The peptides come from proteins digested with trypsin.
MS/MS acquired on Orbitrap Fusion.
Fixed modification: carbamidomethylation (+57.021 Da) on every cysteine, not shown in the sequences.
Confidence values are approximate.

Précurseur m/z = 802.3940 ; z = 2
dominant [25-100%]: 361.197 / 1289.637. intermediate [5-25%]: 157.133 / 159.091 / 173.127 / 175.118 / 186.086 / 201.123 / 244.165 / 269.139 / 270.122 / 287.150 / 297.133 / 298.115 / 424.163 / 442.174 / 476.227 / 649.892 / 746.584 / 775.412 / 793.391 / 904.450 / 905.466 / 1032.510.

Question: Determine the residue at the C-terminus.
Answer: Arginine, i.e. R.

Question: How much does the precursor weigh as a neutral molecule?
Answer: 1602.773 Da, i.e. (m/z − 1.00728) × 2.

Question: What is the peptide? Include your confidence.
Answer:
1. QWGSLQESLVDWR (0.99)

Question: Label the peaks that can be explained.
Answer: 159.091 immonium W; 173.127 int. SL-CO; 175.118 y1; 201.123 int. SL; 287.150 a2; 297.133 b2-H2O; 298.115 b2-NH3; 361.197 y2; 442.174 b4-NH3; 476.227 y3; 775.412 y6; 793.391 parent-H2O 2+; 904.450 y7; 1032.510 y8; 1289.637 y11

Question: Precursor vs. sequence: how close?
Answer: Theory gives m/z 802.3968; the error is then -3.5 ppm.

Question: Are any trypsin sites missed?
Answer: Missed cleavages: none.

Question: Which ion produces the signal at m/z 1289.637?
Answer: The annotation at m/z 1289.637 is y11, which stands for the last 11 residues (GSLQESLVDWR), charge 1+.